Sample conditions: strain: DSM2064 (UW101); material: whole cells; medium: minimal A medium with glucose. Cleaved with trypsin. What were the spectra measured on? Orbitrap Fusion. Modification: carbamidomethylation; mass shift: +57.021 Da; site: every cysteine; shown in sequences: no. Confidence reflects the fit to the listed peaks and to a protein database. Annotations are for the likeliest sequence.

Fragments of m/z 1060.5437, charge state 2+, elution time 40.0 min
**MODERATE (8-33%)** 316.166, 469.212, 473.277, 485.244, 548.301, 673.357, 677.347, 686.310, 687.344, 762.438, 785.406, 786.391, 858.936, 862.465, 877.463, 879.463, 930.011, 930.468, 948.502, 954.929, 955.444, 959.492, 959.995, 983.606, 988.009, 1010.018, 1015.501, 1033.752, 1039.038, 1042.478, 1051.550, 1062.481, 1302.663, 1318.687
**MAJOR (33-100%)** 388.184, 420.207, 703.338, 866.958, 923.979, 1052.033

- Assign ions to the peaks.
    420.207 y4
  548.301 y5 +K
  762.438 y7 +TL
  877.463 y8 +D
  948.502 y9 +A
  1318.687 y12 +QEI
  866.958 y16++
  923.979 y17++ +N
  959.492 y18++ +A
  1010.018 y19++ +T
  388.184 b4
  485.244 b5 +P
  703.338 b7 +FA
  930.468 b9 +VQ
  879.463 b17++
  686.310 b7-NH3
  1042.478 b10-NH3
  1051.550 precursor-H2O++
  1052.033 precursor-NH3++
  316.166 internal PFA
  959.995 y18++ iso1

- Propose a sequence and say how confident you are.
  TTANPFAVQEIADTLKGTDK (secure)

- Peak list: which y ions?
  y4, y5, y7, y8, y9, y12, y16, y17, y18 and y19.

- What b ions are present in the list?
  b4, b5, b7, b9 and b17.

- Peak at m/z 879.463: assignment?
  The peak at m/z 879.463 comes from b17++, that is, the first 17 residues (TTANPFAVQEIADTLKG), charge 2+.